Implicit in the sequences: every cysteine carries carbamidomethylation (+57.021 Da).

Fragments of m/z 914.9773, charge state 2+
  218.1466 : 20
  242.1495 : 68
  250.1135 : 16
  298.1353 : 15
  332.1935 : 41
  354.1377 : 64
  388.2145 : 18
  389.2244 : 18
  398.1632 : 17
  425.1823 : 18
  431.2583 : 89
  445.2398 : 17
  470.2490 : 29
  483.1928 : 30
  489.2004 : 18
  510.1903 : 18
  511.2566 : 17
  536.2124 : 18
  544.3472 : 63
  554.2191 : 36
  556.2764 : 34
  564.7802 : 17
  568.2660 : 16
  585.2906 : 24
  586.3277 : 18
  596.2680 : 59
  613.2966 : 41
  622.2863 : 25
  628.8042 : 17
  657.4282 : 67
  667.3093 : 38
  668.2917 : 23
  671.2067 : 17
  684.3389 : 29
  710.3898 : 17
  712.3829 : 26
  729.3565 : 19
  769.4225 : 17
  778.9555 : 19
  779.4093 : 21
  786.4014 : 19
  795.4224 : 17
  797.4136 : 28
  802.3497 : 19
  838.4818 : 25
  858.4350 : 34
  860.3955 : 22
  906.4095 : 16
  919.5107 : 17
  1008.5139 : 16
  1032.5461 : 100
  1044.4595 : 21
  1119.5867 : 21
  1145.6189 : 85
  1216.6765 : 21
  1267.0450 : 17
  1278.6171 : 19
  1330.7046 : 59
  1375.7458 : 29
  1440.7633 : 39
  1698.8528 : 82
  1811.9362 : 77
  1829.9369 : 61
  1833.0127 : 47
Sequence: LQEQNAIDMEIIVNAK - 99%
Modifications: none; Formula: C78H133N21O27S; Calculated mass: 1827.9400 Da; Precursor mass error: -0.0 ppm; Intensity explained: 49%; Backbone bonds with an ion: 11 of 15; Protein: UTP--glucose-1-phosphate uridylyltransferase (UGP2, Q16851); Stretches of unproven order: E3-Q4, D8-E10, A15-K16
Labelled peaks: 218.15 (y2) | 242.15 (b2) | 332.19 (y3) | 431.26 (y4) | 489.20 (int. IDME) | 544.35 (y5) | 596.27 (b5-17) | 613.30 (b5) | 657.43 (y6) | 667.31 (b6-17) | 684.34 (b6) | 769.42 (a7) | 779.41 (b7-18) | 797.41 (b7) | 858.44 (y15^2) | 1032.55 (y9) | 1145.62 (y10) | 1216.68 (y11) | 1330.70 (y12) | 1440.76 (y13-18) | 1698.85 (y15-17)

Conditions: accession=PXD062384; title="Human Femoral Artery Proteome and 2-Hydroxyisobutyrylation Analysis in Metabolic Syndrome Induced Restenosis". organism=Homo sapiens. Tissue ground in liquid nitrogen, lysed in Triton X-100 buffer with protease inhibitors, acetone precipitated, trypsin digested, reduced and alkylated, desalted on Strata X SPE; Khib peptide enrichment for the modification analysis; timsTOF Pro LC-MS/MS. For digestion, trypsin was used. What were the spectra measured on? timsTOF Pro. Charge deconvolution was applied to those fragments whose charge was readable.